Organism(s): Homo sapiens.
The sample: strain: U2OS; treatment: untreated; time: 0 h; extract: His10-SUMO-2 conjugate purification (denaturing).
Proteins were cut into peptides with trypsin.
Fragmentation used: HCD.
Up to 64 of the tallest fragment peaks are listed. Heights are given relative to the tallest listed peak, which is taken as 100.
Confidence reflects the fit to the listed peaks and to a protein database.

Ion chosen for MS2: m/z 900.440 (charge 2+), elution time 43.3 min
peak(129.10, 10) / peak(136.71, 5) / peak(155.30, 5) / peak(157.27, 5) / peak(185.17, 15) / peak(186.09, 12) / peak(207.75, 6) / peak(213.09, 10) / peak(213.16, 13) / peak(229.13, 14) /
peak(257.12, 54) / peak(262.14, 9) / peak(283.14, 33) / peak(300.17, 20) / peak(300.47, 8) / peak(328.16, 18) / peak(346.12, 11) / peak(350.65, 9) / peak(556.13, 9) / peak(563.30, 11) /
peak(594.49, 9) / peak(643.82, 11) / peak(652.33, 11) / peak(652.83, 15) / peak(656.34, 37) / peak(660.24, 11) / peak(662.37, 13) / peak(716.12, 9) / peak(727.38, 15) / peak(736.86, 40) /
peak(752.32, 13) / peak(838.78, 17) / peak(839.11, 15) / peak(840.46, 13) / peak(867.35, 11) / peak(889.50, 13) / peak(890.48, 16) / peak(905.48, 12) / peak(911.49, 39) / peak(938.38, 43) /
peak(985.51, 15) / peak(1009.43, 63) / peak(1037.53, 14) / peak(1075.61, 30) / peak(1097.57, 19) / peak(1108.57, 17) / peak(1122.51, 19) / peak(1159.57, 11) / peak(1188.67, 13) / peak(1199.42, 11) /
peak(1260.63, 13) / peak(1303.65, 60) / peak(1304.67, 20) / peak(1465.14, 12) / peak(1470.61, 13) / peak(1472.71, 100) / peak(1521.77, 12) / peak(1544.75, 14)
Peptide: AGGAAPDYWALAHKEDK
Est. probability: 99%
PTMs: none
Backbone bonds with an ion: 10 of 16
Source protein: IQ motif and SEC7 domain-containing protein 1 (IQSEC1, Q6DN90)
Species: Homo sapiens
Precursor neutral mass: 1798.865 Da
Fragment matches:
| m/z | ion |
|---|---|
| 262.14 | y_2 |
| 656.34 | y_5 |
| 727.38 | y_6 |
| 840.46 | y_7 |
| 911.49 | y_8 |
| 1097.57 | y_9 |
| 1260.63 | y_10 |
| 1472.71 | y_12 |
| 736.86 | y_12 2+ |
| 186.09 | b_3 |
| 257.12 | b_4 |
| 328.16 | b_5 |
| 129.10 | y_1-H2O |
| 229.13 | a_4 |
| 300.17 | a_5 |